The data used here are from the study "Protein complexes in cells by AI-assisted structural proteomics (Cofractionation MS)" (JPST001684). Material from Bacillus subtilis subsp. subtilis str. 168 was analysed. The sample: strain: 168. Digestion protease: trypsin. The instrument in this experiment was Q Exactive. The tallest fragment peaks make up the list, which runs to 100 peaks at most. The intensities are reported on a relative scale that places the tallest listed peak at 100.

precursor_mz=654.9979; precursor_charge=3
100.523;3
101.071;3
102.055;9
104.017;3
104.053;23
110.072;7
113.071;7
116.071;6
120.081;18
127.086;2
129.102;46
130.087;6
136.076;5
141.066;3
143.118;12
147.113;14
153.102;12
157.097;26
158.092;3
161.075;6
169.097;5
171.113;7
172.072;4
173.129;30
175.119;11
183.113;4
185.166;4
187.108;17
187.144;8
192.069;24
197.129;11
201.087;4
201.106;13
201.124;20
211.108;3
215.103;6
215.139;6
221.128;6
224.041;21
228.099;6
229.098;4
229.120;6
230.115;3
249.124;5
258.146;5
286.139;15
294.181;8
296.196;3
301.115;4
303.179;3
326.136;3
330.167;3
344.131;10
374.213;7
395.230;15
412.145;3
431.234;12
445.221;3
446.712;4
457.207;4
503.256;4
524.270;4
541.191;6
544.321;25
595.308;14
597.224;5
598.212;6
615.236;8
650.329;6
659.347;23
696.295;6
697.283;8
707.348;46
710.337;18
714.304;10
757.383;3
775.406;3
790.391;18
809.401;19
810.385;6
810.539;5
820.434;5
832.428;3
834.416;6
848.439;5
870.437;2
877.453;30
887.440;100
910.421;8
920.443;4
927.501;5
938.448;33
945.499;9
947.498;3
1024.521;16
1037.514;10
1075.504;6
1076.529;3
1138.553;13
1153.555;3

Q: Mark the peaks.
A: 101.071: imm(Q); 104.053: imm(M); 158.092: y1-NH3; 175.119: y1; 286.139: internal DLG; 344.131: internal PMD; 374.213: y3; 431.234: y4; 544.321: y5; 659.347: y6; 710.337: b13²⁺; 757.383: b7-H2O; 775.406: b7; 790.391: y7; 887.440: y8; 927.501: b9-H2O; 945.499: b9; 1075.504: y10; 1076.529: b10

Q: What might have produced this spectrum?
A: MDKTISVIGMPMDLGQAR
Chance of being right: 0.99

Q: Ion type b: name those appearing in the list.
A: b7, b9, b10 and b13.

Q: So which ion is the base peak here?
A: m/z 887.440 corresponds to y8, i.e. the last 8 residues (PMDLGQAR), charge 1+.

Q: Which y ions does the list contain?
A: y1, y3, y4, y5, y6, y7, y8 and y10.